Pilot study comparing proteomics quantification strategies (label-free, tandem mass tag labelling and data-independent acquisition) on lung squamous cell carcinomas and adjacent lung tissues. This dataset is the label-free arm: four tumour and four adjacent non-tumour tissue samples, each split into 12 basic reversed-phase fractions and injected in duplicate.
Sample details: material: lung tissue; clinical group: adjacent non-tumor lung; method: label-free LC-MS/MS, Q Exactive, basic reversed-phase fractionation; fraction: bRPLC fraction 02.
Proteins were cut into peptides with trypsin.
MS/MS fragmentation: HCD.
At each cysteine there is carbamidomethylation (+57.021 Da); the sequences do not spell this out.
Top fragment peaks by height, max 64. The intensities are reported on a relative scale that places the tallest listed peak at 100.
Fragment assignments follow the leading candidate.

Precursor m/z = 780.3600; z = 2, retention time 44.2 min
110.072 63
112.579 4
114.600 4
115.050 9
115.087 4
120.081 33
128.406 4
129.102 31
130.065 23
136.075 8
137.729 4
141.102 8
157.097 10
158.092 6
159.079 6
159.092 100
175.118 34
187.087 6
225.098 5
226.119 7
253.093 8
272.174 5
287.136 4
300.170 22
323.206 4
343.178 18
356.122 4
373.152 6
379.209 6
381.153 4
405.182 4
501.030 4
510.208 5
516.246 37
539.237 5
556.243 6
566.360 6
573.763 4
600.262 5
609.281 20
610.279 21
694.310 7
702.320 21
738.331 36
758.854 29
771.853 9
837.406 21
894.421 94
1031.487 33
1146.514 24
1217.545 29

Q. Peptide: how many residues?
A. 13 amino acid residues.

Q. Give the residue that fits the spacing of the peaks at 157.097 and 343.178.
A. Subtraction gives 186.081, which matches the residue mass of tryptophan (W) (186.079).

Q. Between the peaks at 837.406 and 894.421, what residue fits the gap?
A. The spacing of 57.015 matches glycine (G), whose residue mass is 57.021.

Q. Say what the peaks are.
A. 110.072 [H immonium], 120.081 [F immonium], 129.102 [a1], 157.097 [b1], 158.092 [y1-NH3], 159.092 [W immonium], 175.118 [y1], 225.098 [int. DH-CO], 253.093 [int. DH], 343.178 [b2], 373.152 [int. WAD], 379.209 [y3], 381.153 [int. ADHG], 510.208 [int. WADH], 516.246 [y9^2], 539.237 [y4], 573.763 [y10^2], 609.281 [y11^2], 610.279 [y5], 702.320 [y12^2], 738.331 [y6], 771.853 [parent-NH3^2], 837.406 [y7], 894.421 [y8], 1031.487 [y9], 1146.514 [y10], 1217.545 [y11]

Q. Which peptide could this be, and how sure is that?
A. [+43.0058]-LWADHGVQACFGR
Conf.: confident
Alternative assignments: none

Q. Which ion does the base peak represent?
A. The peak at m/z 159.092 is W immonium: the immonium ion of tryptophan.

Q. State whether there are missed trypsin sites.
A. Missed sites: 0.

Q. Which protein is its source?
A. Guanine nucleotide-binding protein G(i) subunit alpha-2 (GNAI2, P04899), residues 131 to 143.